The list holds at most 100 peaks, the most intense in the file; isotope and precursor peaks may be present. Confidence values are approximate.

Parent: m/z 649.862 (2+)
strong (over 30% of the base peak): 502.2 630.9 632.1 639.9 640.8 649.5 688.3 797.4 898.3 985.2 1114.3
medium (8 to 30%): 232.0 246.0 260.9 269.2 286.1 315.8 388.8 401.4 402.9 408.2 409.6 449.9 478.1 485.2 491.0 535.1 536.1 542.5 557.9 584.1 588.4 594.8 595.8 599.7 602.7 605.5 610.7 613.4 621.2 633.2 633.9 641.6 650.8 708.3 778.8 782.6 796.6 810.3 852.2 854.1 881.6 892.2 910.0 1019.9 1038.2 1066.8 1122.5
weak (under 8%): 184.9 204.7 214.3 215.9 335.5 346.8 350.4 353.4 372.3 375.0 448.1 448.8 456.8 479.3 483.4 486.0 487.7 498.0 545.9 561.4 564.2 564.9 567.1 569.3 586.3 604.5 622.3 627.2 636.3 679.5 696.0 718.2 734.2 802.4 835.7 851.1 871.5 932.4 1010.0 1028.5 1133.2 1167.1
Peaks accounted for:
260.9 → y2
388.8 → y3
502.2 → y4
688.3 → y5
898.3 → y7
449.9 → y7²⁺
985.2 → y8
1114.3 → y9
557.9 → y9²⁺
184.9 → b2
498.0 → b5
797.4 → b7
286.1 → a3
Peptide call: IAESPLWLQNK (0.99)
PTMs: none; Formula: C60H95N15O17; Monoisotopic mass: 1297.7030 Da; Backbone bonds with an ion: 8 of 10; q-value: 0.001; Protein: Phenylalanine--tRNA ligase beta subunit (pheT, A0A2T5IKM8); Location: 235-245; Organism: Trichococcus patagoniensis; Precursor neutral mass: 1297.709 Da

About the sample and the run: Sample source (organism): Trichococcus patagoniensis. The sample: strain: DSM 18806T; material: cells; treatment: growth at 0 °C; extract: French press lysate, in-gel tryptic digest; fraction: gel slice a. Enzymatic digestion was performed using trypsin. The peptide ions were fragmented by CID; the mass spectrometer was LTQ Orbitrap. Expect fragment mass errors of up to 0.5 m/z.